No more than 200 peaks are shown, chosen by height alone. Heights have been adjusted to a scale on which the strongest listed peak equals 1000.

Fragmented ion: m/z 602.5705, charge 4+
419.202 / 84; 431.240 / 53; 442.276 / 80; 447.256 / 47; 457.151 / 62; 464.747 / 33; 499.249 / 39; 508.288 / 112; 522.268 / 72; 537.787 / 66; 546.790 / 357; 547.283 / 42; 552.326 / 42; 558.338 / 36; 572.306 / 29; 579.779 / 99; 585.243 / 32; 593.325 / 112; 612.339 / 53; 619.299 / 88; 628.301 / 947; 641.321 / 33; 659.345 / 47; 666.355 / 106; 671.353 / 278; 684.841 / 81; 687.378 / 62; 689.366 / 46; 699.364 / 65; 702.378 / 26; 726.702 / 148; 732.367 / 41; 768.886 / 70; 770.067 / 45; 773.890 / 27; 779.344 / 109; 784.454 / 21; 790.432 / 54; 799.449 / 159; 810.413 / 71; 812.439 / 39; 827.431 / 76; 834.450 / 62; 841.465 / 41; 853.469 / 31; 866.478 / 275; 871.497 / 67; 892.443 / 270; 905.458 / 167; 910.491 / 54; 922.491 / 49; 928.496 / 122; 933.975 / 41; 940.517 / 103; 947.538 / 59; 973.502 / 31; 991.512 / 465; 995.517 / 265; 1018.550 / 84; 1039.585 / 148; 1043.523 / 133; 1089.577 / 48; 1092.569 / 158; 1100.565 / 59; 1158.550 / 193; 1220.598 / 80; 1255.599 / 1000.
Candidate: VLQSLKDSPAIPDDEKYSFVR, probability 99%
PTMs: none
Precursor error: +4.1 ppm
Backbone bonds with an ion: 13 of 20
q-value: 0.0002
Residues the ladder does not order: Q3-L5, K6-D7, P9-A10, S18-R21
Peaks accounted for:
1255.599,y10
628.301,y10++
671.353,y5
1158.550,y9
799.449,y6
1039.585,b10
1043.523,y8
928.496,y7
508.288,y4
579.779,y9++
619.299,y10-H2O++
419.202,y10+++
684.841,y11++
522.268,y8++
768.886,y13++
871.497,b8
910.491,y7-H2O
770.067,y20+++
933.975,y16++
732.367,y19+++
464.747,y7++
853.469,b8-H2O
784.454,b7
Looks chimeric with: IPESLTNIYR (2+, m/z 603.33): y5 666.355, y7 866.478, y8 995.517, y9 1092.569

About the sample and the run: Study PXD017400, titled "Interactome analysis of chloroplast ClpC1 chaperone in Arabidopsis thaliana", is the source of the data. Material from Arabidopsis thaliana was analysed. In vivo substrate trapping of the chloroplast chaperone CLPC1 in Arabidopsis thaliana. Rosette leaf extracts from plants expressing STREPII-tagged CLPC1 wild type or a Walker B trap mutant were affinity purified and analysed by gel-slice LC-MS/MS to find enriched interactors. Experimental condition: material: rosette leaf, StrepTactin affinity eluate. Cleavage enzyme: trypsin. Spectra from Q Exactive.